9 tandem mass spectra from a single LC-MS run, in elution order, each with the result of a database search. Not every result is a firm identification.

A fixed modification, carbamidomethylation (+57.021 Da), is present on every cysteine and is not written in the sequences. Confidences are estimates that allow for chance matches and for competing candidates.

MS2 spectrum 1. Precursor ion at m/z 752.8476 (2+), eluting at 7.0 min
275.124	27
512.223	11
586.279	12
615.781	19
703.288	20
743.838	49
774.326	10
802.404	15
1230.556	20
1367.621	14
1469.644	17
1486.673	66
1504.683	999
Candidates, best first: unassigned
Precursor neutral mass: 1503.681 Da

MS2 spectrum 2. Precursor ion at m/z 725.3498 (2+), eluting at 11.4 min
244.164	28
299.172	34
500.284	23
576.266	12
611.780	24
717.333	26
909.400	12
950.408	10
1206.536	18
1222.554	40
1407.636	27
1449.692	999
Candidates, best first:
- NIAIEGTNDAANPK with a sodium ion in place of a proton (+21.982 Da); the site is not settled: 0.40
Precursor neutral mass: 1448.685 Da
Fragment ions: 244.164 is y2+ | 299.172 is b3+ | 500.284 is y5+ | 576.266 is y11++ | 611.780 is y12++ | 909.400 is y9+ | 950.408 is b9+ | 1206.536 is b12+ | 1222.554 is y12+ | 1449.692 is p+

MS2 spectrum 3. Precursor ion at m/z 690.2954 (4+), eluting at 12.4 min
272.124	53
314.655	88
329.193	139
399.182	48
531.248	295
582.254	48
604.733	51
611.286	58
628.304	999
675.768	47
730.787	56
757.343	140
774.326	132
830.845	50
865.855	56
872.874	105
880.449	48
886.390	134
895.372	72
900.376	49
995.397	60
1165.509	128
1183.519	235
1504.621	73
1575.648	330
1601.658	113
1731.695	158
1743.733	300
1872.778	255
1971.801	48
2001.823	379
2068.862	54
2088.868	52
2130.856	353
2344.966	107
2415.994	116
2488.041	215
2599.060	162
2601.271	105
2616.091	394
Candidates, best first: no peptide assigned
Precursor neutral mass: 2757.152 Da

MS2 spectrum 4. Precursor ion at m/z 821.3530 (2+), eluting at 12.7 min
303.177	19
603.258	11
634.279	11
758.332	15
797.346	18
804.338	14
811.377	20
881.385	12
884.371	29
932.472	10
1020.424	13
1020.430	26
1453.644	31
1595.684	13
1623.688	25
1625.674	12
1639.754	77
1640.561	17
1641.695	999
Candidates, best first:
- GMMSTIHSYTN(deam)DQR: 0.85
Modified residues: deamidation on N11; Elemental formula: C66H104N20O25S2; Calculated mass: 1640.6923 Da; Precursor neutral mass: 1640.691 Da; Residues whose order the peaks leave open: G1-M2, M3-H7, T10-D12, Q13-R14
Fragment ions: 303.177 is y2+ | 603.258 is b6-H2O+ | 634.279 is y5+ | 758.332 is b7+ | 797.346 is y6+ | 884.371 is y7+ | 1453.644 is y12+ | 1641.695 is p+

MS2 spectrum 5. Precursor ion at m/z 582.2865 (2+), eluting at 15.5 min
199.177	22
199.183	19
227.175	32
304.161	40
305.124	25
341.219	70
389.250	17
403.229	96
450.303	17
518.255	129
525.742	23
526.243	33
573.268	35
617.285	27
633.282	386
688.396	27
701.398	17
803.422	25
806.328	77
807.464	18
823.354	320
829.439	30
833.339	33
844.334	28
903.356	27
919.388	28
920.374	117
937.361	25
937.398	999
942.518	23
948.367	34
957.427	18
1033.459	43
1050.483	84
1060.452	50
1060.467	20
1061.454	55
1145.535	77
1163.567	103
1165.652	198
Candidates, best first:
- LINW(kyn)DDVER: 0.90
Modified residues: oxidation to kynurenine on W4; Elemental formula: C50H78N14O18; Calculated mass: 1162.5619 Da; Precursor neutral mass: 1162.558 Da; Residues whose order the peaks leave open: E8-R9
Fragment ions: 199.183 is a2+ | 227.175 is b2+ | 304.161 is y2+ | 305.124 is NW(kyn) internal | 341.219 is b3+ | 403.229 is y3+ | 518.255 is y4+ | 525.742 is y8++ | 633.282 is y5+ | 806.328 is y6-NH3+ | 823.354 is y6+ | 919.388 is y7-H2O+ | 920.374 is y7-NH3+ | 937.398 is y7+ | 1033.459 is y8-NH3+ | 1050.483 is y8+ | 1163.567 is p+

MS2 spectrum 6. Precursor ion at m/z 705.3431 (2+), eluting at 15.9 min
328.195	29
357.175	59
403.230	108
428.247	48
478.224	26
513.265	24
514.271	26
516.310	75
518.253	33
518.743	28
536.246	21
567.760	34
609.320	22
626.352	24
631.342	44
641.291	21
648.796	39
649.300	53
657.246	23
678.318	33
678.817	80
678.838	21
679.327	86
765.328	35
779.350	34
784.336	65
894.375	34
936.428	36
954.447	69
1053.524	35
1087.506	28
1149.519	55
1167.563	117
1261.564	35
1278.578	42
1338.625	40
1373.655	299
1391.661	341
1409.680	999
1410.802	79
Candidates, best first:
- LENVGIEDLGQAK plus an aluminium ion in place of three protons (+23.958 Da), site not determined: 0.90
Precursor neutral mass: 1408.672 Da
Fragment ions: 328.195 is y3-H2O+ | 357.175 is b3+ | 403.230 is y4+ | 513.265 is b5+ | 516.310 is y5+ | 518.253 is y10-H2O++ | 518.743 is y10-NH3++ | 609.320 is b6-NH3+ | 626.352 is b6+ | 631.342 is y6+ | 648.796 is y12++ | 649.300 is y12++ M+1 | 779.350 is b7+ | 784.336 is y7+ | 894.375 is b8+ | 936.428 is y9-H2O+ | 954.447 is y9+ | 1053.524 is y10+ | 1167.563 is y11+ | 1278.578 is y12-H2O+ | 1409.680 is p+

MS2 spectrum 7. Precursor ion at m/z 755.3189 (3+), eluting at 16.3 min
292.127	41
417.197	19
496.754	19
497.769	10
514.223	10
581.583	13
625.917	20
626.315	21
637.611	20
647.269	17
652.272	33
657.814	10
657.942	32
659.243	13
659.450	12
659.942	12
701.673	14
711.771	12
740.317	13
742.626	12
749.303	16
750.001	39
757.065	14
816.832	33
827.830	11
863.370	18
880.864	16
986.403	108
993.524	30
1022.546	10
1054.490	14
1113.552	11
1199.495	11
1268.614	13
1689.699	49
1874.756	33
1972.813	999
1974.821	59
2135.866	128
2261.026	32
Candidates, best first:
- GAYPNAGPIEWDSEM(ox)HGMER selected as M+1: 0.60
Precursor neutral mass: 2262.935 Da (M+1 peak)
Fragment ions: 292.127 is b3+ | 417.197 is y3-H2O+ | 657.942 is y17+++ | 711.771 is y11++ | 749.303 is p-NH3+++ | 816.832 is y13++ | 880.864 is y15++ | 986.403 is y17++ | 1689.699 is y14+ | 1874.756 is y16+

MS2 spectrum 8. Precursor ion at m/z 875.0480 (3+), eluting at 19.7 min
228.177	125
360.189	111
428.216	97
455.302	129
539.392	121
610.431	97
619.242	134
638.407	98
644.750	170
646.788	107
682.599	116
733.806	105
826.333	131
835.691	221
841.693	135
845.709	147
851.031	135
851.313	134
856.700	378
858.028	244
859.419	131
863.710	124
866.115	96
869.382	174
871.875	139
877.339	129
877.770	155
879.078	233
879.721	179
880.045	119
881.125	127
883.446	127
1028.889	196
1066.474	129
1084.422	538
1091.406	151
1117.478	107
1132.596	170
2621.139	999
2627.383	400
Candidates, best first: no reliable match
Precursor neutral mass: 2622.122 Da

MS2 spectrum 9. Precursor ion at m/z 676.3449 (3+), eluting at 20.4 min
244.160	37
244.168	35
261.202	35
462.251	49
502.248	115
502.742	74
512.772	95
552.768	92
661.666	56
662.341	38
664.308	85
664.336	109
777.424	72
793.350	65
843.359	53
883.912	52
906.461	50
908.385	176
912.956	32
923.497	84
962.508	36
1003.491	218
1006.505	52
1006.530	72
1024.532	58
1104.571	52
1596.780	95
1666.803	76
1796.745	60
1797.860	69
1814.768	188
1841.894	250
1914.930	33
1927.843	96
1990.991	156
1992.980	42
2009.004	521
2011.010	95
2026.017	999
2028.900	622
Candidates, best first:
- QALRPDLETPIEW(ox)EWK: 0.20
- QALRPDLETPIEWEW(ox)K: 0.20
The fragments leave the site open.
Precursor neutral mass: 2026.013 Da
Fragment ions (top candidate): 462.251 is b8++ | 502.248 is y7++ | 512.772 is b9++ | 552.768 is y8++ | 664.308 is y4+ | 664.336 is b6-NH3+ | 777.424 is b7-NH3+ | 793.350 is y5+ | 906.461 is b8-NH3+ | 923.497 is b8+ | 1003.491 is y7+ | 1006.530 is b9-H2O+ | 1024.532 is b9+ | 1104.571 is b10-NH3+

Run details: Biological source: Akkermansia muciniphila ATCC BAA-835. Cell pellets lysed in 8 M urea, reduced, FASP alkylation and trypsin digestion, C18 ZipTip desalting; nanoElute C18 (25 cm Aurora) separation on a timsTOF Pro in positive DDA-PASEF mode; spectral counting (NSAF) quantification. The sample: strain: ATCC BAA-835; treatment: monoculture; medium: BHI base medium; material: cell pellet; time: 24 h. The protease here was trypsin. Instrument = timsTOF Pro.